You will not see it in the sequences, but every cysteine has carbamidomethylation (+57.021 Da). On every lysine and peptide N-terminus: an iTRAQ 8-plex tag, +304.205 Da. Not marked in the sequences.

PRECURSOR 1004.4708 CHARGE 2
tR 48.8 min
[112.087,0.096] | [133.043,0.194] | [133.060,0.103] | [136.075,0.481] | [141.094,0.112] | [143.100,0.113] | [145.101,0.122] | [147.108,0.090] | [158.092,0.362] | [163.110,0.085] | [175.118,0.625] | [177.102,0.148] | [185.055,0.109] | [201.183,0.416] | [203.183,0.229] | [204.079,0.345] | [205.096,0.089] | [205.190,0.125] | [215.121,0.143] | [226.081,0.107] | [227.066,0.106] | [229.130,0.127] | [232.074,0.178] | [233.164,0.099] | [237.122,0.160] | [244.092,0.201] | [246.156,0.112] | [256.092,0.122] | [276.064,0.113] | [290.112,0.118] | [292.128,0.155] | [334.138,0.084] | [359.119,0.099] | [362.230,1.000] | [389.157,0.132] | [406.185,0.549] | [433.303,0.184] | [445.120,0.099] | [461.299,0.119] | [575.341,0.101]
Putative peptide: GVNEDTYSGFLDCAR
Certainty: 90%
Other possibilities: -
PTMs: only the fixed ones
Elemental formula: C78[13C]7H130N23[15N]O30S
Matched intensity: 69%
Bonds covered: 6 of 14
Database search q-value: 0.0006
Protein: Mitochondrial glutamate carrier 1 (Slc25a22, A0A0G2K5L2)
Position in protein: 259-273
Measured neutral mass: 2006.927 Da
Order not shown by the fragments: E4-D12
Peaks accounted for:
Imm-R-NH3: 112.087
Imm-C(cam): 133.043
Imm-Y: 136.075
y1-NH3: 158.092
y1: 175.118
int. GF-CO: 177.102
int. CA-CO: 204.079
int. GF: 205.096
int. NE-H2O: 226.081
y2-NH3: 229.130
int. CA: 232.074
int. NE: 244.092
y2: 246.156
int. DC: 276.064
int. SGF: 292.128
int. NED: 359.119
b1: 362.230
y3-NH3: 389.157
y3: 406.185
a2: 433.303
b2: 461.299
b3: 575.341

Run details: The specimen is from Rattus rattus. Sample details: material: INS-1E insulinoma cells; strain: INS-1E. Cleavage enzyme: trypsin. Peptides were fragmented with HCD and the spectra were recorded on LTQ Orbitrap Velos.